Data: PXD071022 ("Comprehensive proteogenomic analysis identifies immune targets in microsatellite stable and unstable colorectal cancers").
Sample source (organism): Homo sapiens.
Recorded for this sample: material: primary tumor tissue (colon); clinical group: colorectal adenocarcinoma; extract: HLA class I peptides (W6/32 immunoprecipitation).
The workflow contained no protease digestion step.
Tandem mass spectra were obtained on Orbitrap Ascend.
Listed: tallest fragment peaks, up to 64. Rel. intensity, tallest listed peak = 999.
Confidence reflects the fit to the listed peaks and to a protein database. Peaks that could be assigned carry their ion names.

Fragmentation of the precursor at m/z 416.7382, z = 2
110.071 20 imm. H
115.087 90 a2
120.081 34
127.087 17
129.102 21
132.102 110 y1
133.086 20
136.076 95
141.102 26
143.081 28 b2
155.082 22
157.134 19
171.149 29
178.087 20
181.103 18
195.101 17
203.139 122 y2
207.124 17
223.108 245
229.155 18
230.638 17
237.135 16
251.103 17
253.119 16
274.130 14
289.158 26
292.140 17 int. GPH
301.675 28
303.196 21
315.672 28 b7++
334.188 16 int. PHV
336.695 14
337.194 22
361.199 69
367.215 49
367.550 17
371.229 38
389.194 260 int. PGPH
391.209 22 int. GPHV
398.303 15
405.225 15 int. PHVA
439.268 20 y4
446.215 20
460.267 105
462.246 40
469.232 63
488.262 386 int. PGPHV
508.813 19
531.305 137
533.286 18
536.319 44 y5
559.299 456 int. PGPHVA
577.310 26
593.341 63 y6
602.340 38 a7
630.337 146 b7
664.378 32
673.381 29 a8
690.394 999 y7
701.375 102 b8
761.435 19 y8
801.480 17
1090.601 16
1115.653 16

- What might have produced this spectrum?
  1) AAPGPHVAL - 99%

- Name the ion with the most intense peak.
  m/z 690.394: y7, the last 7 residues (PGPHVAL), charge 1+.

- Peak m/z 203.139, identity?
  m/z 203.139 represents y2, namely the last 2 residues (AL), charge 1+.